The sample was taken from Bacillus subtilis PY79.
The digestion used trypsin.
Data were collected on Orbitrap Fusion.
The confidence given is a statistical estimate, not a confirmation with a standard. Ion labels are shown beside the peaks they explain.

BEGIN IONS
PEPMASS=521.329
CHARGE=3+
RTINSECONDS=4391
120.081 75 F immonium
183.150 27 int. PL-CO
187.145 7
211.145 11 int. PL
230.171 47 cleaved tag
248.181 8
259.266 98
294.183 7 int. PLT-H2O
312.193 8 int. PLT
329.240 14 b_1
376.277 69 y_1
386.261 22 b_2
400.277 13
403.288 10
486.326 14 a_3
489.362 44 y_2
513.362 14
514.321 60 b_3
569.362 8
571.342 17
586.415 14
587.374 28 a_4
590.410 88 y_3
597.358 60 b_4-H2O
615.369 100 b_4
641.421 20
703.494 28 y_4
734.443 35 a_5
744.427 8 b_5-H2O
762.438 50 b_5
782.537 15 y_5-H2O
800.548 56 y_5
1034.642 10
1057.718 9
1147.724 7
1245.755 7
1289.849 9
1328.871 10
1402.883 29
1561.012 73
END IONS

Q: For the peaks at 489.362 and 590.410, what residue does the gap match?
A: The difference is 101.048, which corresponds to threonine (T), residue mass 101.048.

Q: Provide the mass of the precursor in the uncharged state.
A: Result 1560.965 Da; calc: (m/z − 1.00728) × 3.

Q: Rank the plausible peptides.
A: [+229.1629]-VGQTFPLTIK[+229.1629]
Confidence: 0.99

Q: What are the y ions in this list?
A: y1, y2, y3, y4 and y5.

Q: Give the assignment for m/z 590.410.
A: m/z: 590.410 | Ion: y_3 | Description: the last 3 residues (TIK), charge 1+

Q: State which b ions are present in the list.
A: b1, b2, b3, b4 and b5.

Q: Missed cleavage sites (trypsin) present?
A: No site was missed.